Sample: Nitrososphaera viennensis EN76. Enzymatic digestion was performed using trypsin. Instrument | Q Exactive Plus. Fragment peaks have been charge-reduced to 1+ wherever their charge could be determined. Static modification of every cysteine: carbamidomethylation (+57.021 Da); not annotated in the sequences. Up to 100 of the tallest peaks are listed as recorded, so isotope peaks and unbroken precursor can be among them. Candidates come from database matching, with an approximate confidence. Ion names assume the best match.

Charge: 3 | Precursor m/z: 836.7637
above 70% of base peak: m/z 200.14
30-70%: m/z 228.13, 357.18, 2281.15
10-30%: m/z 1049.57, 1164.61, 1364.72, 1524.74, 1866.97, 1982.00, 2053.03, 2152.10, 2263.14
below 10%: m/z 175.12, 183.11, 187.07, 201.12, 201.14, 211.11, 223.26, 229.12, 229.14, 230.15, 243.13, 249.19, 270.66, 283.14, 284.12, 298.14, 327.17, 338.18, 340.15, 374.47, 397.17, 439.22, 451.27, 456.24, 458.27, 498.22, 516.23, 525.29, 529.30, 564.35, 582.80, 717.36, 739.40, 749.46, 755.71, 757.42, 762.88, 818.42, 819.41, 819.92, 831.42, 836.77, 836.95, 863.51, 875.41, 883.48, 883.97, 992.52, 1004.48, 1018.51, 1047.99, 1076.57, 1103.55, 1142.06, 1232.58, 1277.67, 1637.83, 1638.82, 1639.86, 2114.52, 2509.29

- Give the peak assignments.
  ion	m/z
y1+	175.12
internal SI-H2O	183.11
internal AD	187.07
a2+	200.14
internal SI	201.12
a2+ isotope	201.14
b2-NH3+	211.11
b2+	228.13
internal EV	229.12
b2+ isotope	229.14
internal TK	230.15
internal IE	243.13
y2+	338.18
b3-NH3+	340.15
b3+	357.18
b4-NH3+	439.22
y3+	451.27
b4+	456.24
y9++	525.29
y4+	564.35
y10++	582.80
y6+	749.46
y13++	762.88
y14++	819.41
y7+	863.51
y18-NH3++	1018.51
y9+	1049.57
y19++	1076.57
y10+	1164.61
y12+	1364.72
y13+	1524.74
y14+	1637.83
y16+	1866.97
y17+	1982.00
y18+	2053.03
y19+	2152.10
y20-H2O+	2263.14
y20+	2281.15

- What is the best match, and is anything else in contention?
  1. NIEVADTKICSIDGENGKLIYR | 99%

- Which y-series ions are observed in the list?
  y1, y2, y3, y4, y6, y7, y9, y10, y12, y13, y14, y16, y17, y18, y19 and y20.

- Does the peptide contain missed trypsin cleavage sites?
  No cut occurred after K8 and K18, so the count is 2.